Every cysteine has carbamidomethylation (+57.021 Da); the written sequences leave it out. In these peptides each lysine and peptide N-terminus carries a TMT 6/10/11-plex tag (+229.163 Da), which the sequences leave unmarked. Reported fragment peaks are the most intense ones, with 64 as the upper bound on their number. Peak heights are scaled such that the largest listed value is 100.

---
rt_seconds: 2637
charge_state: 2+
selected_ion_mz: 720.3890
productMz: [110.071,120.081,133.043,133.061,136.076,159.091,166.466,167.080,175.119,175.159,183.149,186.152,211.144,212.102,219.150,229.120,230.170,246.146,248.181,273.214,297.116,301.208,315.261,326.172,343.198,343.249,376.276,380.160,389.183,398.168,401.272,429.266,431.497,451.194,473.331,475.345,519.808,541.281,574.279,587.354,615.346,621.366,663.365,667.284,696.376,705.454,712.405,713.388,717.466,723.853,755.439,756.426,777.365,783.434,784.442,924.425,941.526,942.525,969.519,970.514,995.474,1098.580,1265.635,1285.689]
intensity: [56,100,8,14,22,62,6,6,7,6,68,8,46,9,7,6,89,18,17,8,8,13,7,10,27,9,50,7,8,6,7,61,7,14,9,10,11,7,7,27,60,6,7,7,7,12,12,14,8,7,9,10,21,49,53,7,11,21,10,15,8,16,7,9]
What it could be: {"AQWPAWQPLN": "90%"}
Mods: only the fixed ones
Molecular formula: C66[13C]4H99N16[15N]O16
Calculated monoisotopic mass: 1438.7560 Da
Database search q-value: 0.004
From protein: Spondin-1 (SPON1, Q9HCB6)
Residues: 287-296
Cleavage: one end was not made by the enzyme
Order taken from the database: none
Marked peaks: 133.061 is y1; 159.091 is immonium W; 229.120 is y2-NH3; 230.170 is whole tag; 246.146 is y2; 273.214 is a1; 301.208 is b1; 326.172 is y3-NH3; 343.198 is y3; 401.272 is a2; 429.266 is b2; 587.354 is a3; 615.346 is b3; 712.405 is b4; 755.439 is a5; 783.434 is b5; 941.526 is a6; 969.519 is b6

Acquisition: Origin (species): Homo sapiens. Proteins were cut into peptides with trypsin. Data were collected with HCD fragmentation on Orbitrap Exploris 480.